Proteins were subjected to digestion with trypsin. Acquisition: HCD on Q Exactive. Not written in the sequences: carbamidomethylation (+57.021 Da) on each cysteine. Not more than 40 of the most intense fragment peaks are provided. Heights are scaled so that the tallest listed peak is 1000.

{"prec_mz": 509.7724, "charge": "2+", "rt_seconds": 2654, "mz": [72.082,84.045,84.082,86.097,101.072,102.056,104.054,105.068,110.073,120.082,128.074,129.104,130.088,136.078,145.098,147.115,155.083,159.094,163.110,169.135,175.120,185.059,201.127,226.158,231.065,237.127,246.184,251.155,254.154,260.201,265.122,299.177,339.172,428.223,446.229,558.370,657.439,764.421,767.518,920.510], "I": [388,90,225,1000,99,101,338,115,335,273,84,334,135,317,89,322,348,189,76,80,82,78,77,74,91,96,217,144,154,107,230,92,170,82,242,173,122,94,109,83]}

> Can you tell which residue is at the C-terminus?
Lysine [K].

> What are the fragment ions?
y1 +K (147.12); y2 +L (260.20); y5 +AQV (558.37); y6 +V (657.44); b2 +DD (231.07); y1-18 (129.10); y1-17 (130.09); int. VAQ (299.18); imm. V (72.08); imm. Q-17 (84.05); imm. K-17 (84.08); imm. L/I (86.10); imm. Q (101.07); imm. M (104.05)

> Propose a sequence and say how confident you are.
#1 DDMVAQVLK (confidence 0.99)